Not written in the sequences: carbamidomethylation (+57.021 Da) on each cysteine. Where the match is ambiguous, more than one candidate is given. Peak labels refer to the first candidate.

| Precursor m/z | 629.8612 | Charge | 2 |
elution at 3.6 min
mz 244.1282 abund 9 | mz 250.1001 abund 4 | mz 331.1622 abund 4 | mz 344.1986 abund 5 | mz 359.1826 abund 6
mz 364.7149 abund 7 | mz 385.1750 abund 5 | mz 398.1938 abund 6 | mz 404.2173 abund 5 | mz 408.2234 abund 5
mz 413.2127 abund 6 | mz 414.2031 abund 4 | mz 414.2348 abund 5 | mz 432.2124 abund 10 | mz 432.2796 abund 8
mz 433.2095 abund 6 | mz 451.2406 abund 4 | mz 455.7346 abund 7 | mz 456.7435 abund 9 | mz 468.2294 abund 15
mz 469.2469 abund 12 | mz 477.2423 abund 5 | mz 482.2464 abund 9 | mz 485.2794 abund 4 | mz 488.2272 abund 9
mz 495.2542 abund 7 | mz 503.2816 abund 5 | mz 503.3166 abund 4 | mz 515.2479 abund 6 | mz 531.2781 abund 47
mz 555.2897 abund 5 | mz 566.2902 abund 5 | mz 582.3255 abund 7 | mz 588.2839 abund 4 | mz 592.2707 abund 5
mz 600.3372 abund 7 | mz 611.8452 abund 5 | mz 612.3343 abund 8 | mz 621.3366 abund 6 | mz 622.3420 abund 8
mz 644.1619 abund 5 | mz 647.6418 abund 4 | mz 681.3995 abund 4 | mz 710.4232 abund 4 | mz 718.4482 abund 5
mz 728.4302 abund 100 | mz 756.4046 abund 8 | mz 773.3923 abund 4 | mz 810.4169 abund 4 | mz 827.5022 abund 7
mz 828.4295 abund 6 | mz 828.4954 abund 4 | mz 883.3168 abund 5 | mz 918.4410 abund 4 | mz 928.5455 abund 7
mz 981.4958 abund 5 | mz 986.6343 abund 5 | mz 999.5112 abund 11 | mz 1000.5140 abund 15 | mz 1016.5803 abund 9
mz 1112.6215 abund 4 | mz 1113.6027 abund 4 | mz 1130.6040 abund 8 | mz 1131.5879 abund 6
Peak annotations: b2 at 244.1282; b3 at 331.1622; y8^2 at 364.7149; b4-18 at 414.2031; b4 at 432.2124; y4 at 432.2796; b10-18^2 at 455.7346; a5 at 503.2816; y5 at 503.3166; b5 at 531.2781; precursor-17^2 at 621.3366; y8-18 at 710.4232; y8 at 728.4302; y9 at 827.5022; y10 at 928.5455; b11-18 at 981.4958; b11 at 999.5112; y12 at 1130.6040
ID: KDSTVPAGATAIK
Conf.: fairly confident
PTMs: none; Calculated monoisotopic mass: 1257.6929 Da; Precursor mass error: +11.9 ppm; Explained intensity: 48%; Bonds covered: 8 of 12; Taxon: Acetivibrio thermocellus; Precursor neutral mass: 1257.708 Da; Order not shown by the fragments: P6-G8, T10-A11, I12-K13

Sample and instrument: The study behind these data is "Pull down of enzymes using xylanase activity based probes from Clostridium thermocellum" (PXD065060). Sample source (organism): Acetivibrio thermocellus DSM 2360. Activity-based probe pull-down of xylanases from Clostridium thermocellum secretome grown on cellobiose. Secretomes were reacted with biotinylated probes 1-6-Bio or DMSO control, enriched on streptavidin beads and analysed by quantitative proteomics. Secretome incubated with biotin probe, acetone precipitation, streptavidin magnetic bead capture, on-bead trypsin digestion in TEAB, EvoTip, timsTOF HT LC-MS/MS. Sample conditions: strain: DSM 2360; material: secretome; medium: MTC medium with cellobiose. Peptides were generated by digestion with trypsin. Acquisition was done on timsTOF HT.